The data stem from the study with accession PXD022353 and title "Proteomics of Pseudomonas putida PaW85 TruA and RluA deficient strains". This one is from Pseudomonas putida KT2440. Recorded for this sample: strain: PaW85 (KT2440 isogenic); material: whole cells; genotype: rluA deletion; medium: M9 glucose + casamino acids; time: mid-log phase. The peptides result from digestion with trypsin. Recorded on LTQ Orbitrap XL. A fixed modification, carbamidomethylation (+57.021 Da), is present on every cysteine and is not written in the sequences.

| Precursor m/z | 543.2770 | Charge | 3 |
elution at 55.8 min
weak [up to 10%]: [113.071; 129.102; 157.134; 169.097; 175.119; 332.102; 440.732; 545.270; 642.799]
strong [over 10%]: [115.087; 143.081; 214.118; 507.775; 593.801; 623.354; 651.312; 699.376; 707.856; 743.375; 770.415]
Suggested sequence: AAALN[+0.9840]GDIAQNQRER, probable, 90%
Mods: deamidation on N5
Formula: C65H110N24O25
Precursor error: +1.1 ppm
Matched intensity: 81%
Protein: ATP-dependent RNA helicase DeaD (deaD, Q88LR1)
Protein positions: 272-286
Fragment assignments:
  175.12 y(1)
  507.78 y(8)++
  593.80 y(10)++
  651.31 y(11)++
  707.86 y(12)++
  743.38 y(13)++
  143.08 b(2)
  214.12 b(3)
  642.80 y(11)-NH3++
  115.09 a(2)